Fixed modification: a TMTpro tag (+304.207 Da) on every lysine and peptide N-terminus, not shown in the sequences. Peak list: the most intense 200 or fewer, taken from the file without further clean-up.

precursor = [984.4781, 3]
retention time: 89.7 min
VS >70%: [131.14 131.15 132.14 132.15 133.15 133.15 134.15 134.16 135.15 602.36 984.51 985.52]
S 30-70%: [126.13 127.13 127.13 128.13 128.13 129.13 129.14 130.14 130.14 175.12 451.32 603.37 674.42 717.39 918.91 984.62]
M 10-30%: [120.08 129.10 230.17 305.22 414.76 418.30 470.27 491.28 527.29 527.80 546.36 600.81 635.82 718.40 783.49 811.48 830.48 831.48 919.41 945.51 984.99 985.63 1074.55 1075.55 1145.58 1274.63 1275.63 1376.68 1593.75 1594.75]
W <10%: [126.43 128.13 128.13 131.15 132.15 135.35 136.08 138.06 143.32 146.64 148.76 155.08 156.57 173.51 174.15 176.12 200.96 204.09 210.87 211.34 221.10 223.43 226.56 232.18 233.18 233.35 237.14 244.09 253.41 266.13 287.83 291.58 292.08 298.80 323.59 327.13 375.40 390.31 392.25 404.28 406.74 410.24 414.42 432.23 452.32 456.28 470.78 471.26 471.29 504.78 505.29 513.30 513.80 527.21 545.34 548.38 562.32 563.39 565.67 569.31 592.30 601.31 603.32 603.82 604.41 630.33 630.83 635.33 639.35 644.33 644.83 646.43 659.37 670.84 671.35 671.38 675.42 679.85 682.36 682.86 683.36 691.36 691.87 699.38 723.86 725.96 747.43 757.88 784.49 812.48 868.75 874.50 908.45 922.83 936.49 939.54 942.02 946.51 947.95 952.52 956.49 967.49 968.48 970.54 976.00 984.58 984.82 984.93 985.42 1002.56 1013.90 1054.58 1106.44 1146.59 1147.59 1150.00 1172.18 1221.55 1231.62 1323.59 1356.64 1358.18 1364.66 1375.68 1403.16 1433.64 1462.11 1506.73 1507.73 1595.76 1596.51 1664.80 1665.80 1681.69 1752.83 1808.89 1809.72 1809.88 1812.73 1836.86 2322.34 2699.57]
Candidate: LQQHQNM(+15.99)SASMTEAEDLDGGSLLR [secure]
PTMs: oxidation on M7
Elemental formula: C114[13C]7H200N34[15N]2O45S2
Calculated monoisotopic mass: 2950.4085 Da
Mass error: +1.3 ppm
Bond coverage: 20 of 23
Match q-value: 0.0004
Protein: Exocyst complex component 1 (Exoc1, Q8R3S6)
Order taken from the database: G20-L23
Marked peaks: reporter = 126.13, reporter = 127.13, reporter = 127.13, reporter = 128.13, reporter = 128.13, reporter = 128.13, reporter = 128.13, reporter = 129.13, reporter = 129.14, reporter = 130.14, reporter = 130.14, reporter = 131.14, reporter = 131.15, reporter = 131.15, reporter = 132.14, reporter = 132.15, reporter = 132.15, reporter = 133.15, reporter = 133.15, reporter = 134.15, reporter = 134.16, reporter = 135.15, y1 = 175.12, y1 M+1 = 176.12, int QH = 266.13, tag ion = 305.22, a1 = 390.31, b1 = 418.30, b5 2+ = 470.27, b5 2+ M+1 = 470.78, y4-NH3 = 471.29, b6 2+ = 527.29, b6 2+ M+1 = 527.80, y5 = 545.34, b2 = 546.36, b7-NH3 2+ = 592.30, b7 2+ = 600.81, b7 2+ M+1 = 601.31, y6 = 602.36, y6 M+1 = 603.37, b8-H2O 2+ = 635.33, b8-H2O 2+ M+1 = 635.82, b8 2+ = 644.33, b8 2+ M+1 = 644.83, a3 = 646.43, b9-H2O 2+ = 670.84, b9-H2O 2+ M+1 = 671.35, b3 = 674.42, b3 M+1 = 675.42, b9 2+ = 679.85, y7-H2O = 699.38, y7 = 717.39, y7 M+1 = 718.40, a4 = 783.49, a4 M+1 = 784.49, b4 = 811.48, b4 M+1 = 812.48, y8 = 830.48, y8 M+1 = 831.48, b5 = 939.54, y9 = 945.51, y9 M+1 = 946.51, y10 = 1074.55, y10 M+1 = 1075.55, y11 = 1145.58, y12 = 1274.63, y12 M+1 = 1275.63, y13 = 1375.68, y13 M+1 = 1376.68, y14 = 1506.73, y14 M+1 = 1507.73, y15 = 1593.75, y15 M+1 = 1594.75, y15 M+2 = 1595.76, y16 = 1664.80, y16 M+1 = 1665.80

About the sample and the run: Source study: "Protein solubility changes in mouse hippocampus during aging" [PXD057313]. The sample is from Mus musculus. Recorded for this sample: run type: fraction series; material: hippocampus; fraction: 34. Enzyme: trypsin. The instrument in this experiment was Orbitrap Exploris 480; ions were fragmented by HCD.